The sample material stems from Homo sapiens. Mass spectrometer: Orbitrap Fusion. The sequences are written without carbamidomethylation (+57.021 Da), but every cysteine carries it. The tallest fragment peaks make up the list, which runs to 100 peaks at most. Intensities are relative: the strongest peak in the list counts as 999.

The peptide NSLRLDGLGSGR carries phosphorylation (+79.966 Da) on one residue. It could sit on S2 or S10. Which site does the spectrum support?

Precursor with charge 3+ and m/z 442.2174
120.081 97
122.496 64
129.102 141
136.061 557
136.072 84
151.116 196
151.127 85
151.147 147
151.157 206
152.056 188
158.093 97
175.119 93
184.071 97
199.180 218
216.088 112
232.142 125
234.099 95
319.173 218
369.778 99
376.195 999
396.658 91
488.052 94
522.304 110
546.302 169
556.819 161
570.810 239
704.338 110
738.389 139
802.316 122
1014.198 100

Answer: S2 (NS[+79.9663]LRLDGLGSGR). Agreement with y(3) at 319.173, y(4) at 376.195 and y(6) at 546.302 is found for S2 but not for S10.

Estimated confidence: firm
Marked peaks:
175.119 y(1) +R
232.142 y(2) +G
319.173 y(3) +S
376.195 y(4) +G
546.302 y(6) +GL
522.304 y(10)++
158.093 y(1)-NH3
556.819 y(11)-H3PO4++
184.071 b(2)-H3PO4
738.389 b(7)-H3PO4